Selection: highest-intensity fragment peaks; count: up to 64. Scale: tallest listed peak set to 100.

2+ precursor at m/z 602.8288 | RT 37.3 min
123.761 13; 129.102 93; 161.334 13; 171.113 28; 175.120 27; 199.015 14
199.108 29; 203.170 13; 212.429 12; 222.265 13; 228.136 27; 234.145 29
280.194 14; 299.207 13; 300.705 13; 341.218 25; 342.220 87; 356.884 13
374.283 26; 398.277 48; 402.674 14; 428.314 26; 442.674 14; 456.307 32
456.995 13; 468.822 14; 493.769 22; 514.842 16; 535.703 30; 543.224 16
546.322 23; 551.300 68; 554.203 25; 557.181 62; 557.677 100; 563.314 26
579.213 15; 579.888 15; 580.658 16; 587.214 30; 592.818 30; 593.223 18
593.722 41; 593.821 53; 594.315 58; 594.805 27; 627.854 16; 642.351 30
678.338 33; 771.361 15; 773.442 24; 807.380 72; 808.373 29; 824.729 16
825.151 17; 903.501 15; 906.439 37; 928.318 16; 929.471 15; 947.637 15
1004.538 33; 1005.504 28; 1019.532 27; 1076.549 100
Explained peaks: y1 (175.12); y5 (563.31); y6 (678.34); y7 (807.38); y8 (906.44); y9 (1019.53); y10 (1076.55); b3 (299.21); b4 (398.28); b6 (642.35); p-H2O^2 (593.82); p-NH3^2 (594.32)
Possible sequences:
- KGLVEDVSTTR, probability 99%
PTMs: none | Precursor error: -2.4 ppm | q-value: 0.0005 | From protein: Pre-mRNA-splicing factor cwf10 (cwf10, O94316) | Position in protein: 955-965 | Species: Schizosaccharomyces pombe | Neutral mass: 1203.643 Da | Residues the ladder does not order: V7-T10

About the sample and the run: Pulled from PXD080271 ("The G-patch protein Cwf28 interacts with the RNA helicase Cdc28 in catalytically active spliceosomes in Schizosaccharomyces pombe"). Derived from Schizosaccharomyces pombe. Experimental condition: strain: h- cwf28-TAP::KanMX4; genotype: Cwf28 C-terminally TAP-tagged; material: tandem affinity purification eluate from cells; treatment: bait: Cwf28-TAP; medium: YE + 5S, 32 °C; extract: tandem affinity purification, tryptic digest. Protease: trypsin. Acquisition details: instrument LTQ Orbitrap Elite, fragmentation HCD.